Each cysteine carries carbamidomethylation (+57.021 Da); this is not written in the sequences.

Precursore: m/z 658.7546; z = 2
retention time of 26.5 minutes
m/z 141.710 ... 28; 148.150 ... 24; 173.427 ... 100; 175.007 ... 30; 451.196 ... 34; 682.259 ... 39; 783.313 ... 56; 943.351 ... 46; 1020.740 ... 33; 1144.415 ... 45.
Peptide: ATGGSCTCAGSCK [0.90]
Modified residues: only the fixed ones | Matched intensity: 50% | Bond coverage: 5 of 12 | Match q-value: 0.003 | Protein: Metallothionein-1E (MT1E, P04732) | Location: 8-20 | Taxon: Homo sapiens | Neutral mass: 1315.495 Da | Specificity: one end was not made by the enzyme
Ion assignments:
y7 783.313
y8 943.351
y11 1144.415
y6 682.259
y4 451.196

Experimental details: The biological source of the sample is Homo sapiens. Sample details: strain: HepG2; material: cell lysate; extract: anti-Flag pull-down; time: 24 h after adenovirus. The peptides result from digestion with trypsin. The fragmentation method was HCD, and the measurements were made on Orbitrap Fusion.